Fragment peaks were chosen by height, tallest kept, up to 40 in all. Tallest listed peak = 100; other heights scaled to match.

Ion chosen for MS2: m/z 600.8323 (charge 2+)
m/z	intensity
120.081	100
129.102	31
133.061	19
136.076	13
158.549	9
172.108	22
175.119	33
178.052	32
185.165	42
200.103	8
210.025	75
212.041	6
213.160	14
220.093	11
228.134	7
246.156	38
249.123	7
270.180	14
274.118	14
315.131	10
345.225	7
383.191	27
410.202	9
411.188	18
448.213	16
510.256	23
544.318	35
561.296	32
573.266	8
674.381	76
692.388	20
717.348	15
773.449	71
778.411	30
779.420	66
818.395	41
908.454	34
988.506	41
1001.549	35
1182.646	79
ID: QADIVLLSDAR, almost certain
Mods: none
Molecular formula: C51H89N15O18
Calculated monoisotopic mass: 1199.6510 Da
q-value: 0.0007
Taxon: Escherichia coli
Assigned peaks:
mz,ion
175.119,y1
246.156,y2
448.213,y4
561.296,y5
674.381,y6
773.449,y7
200.103,b2
315.131,b3
410.202,b4-H2O
411.188,b4-NH3
510.256,b5-NH3
172.108,a2

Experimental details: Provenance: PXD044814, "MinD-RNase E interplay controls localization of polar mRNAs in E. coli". Sample organism: Escherichia coli. Minicells purified and lysed; anti-GFP pull-down of MS2-GFP-bound mRNA-protein complexes; on-bead trypsin digestion, C18 stage tips; nano-UPLC (Easy-nLC1000) 240-min gradient on Q Exactive Plus, HCD; MaxQuant/Perseus analysis. Experimental condition: strain: chi1488 (minicell-producing); material: minicells (cell poles); extract: anti-GFP pull-down of MS2-GFP-bound RNA, on-bead tryptic digest. The enzyme used for digestion was trypsin. Source instrument: Q Exactive Plus. Charge deconvolution was applied to those fragments whose charge was readable.